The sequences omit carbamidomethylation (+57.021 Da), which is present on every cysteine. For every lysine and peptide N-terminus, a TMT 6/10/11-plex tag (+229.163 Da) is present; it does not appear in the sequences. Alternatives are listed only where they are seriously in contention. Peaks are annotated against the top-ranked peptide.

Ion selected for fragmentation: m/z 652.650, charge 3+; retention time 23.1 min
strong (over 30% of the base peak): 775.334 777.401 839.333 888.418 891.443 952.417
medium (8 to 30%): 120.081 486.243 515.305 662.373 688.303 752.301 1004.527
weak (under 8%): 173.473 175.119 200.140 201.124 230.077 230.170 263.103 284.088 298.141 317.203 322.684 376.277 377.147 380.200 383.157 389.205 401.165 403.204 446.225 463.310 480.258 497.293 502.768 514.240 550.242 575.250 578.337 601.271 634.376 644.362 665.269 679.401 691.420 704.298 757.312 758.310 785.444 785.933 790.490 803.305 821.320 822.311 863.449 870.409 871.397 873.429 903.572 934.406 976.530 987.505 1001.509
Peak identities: y1 +R = 175.119, y3 +NN = 403.204, y4 +M(ox) = 550.242, y5 +D = 665.269, y6 +S = 752.301, y7 +S = 839.333, y8 +L = 952.417, b1 +S = 317.203, b3 +PT = 515.305, b4 +F = 662.373, b5 +D = 777.401, b6 +N = 891.443, b7 +I = 1004.527, y4-CH4SO = 486.243, y5-CH4SO = 601.271, y6-CH4SO = 688.303, y7-CH4SO = 775.334, y7-H2O = 821.320, y7-NH3 = 822.311, y8-CH4SO = 888.418, y8-H2O = 934.406, y9-CH4SO = 1001.509, b3-H2O = 497.293, b4-H2O = 644.362, b6-H2O = 873.429, b7-NH3 = 987.505, a4 = 634.376, a6 = 863.449, a7 = 976.530, int LS = 201.124, int DN = 230.077, int FD = 263.103, int FDN = 377.147, int PTFDN = 575.250, F immonium = 120.081, intact tag = 230.170
Candidate: SPTFDNILSSDM(ox)NNR (prob. 0.99)
Mods: oxidation on M12 | Monoisotopic mass: 1954.9257 Da | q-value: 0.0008 | From protein: Peptidase M11 gametolysin domain-containing protein (CHLRE_09g396772v5, A0A2K3DEM9)

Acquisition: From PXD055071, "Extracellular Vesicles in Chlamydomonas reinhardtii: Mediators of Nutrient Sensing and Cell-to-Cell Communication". Source species: Chlamydomonas reinhardtii. Sample details: material: extracellular vesicles from culture medium. Peptides were produced with trypsin as the protease. Note that the data were acquired on Orbitrap Fusion with HCD fragmentation.